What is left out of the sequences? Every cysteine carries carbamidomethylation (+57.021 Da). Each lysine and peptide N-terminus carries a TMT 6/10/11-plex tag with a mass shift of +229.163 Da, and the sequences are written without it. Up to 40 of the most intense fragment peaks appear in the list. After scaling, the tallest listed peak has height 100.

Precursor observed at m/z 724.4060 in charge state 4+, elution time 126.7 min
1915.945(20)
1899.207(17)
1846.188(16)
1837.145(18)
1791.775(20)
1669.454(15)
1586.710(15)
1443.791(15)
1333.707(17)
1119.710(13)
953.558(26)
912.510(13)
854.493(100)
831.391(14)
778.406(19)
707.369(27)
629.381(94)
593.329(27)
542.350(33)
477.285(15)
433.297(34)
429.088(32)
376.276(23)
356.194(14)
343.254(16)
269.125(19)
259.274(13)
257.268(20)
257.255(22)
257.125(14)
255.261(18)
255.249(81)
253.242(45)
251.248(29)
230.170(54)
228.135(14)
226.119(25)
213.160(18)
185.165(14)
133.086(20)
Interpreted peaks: y1 at 376.28 | y2 at 433.30 | y3 at 593.33 | y4 at 707.37 | y5 at 778.41 | b1 at 343.25 | b3 at 542.35 | b4 at 629.38 | b6 at 854.49 | b7 at 953.56 | int PGN at 269.13 | int QVQ at 356.19 | whole tag at 230.17
Sequences that fit: {"LAQSPQVQQVLVVPGNAGTANCGK": "90%"}
PTMs: only the fixed ones; Monoisotopic mass: 2893.5850 Da; Error: +3.4 ppm; Bond coverage: 10 of 23; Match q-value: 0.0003

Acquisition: Biological source: Cyprinodon variegatus. Protease used: trypsin. Tandem mass spectra were obtained on LTQ Orbitrap Elite.